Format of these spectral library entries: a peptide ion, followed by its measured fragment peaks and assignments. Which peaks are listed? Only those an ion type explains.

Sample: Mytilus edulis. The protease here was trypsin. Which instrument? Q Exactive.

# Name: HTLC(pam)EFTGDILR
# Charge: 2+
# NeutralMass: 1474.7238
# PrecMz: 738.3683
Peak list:
102.055, 108 Imm-E
110.071, 1000 Imm-H
120.080, 688 Imm-F
158.092, 60 y1-NH3
175.118, 476 y1
211.119, 102 a2
221.103, 86 b2-H2O
239.113, 562 b2
249.123, 53 FT internal
288.201, 89 y2
352.198, 57 b3
401.285, 330 y3
573.335, 78 y5
674.380, 125 y6
729.361, 401 parent-H2O++
821.450, 244 y7
950.494, 194 y8
1075.453, 54 b9
1124.536, 532 y9
1237.620, 732 y10
1320.657, 70 y11-H2O
1338.664, 471 y11
Probability: 90%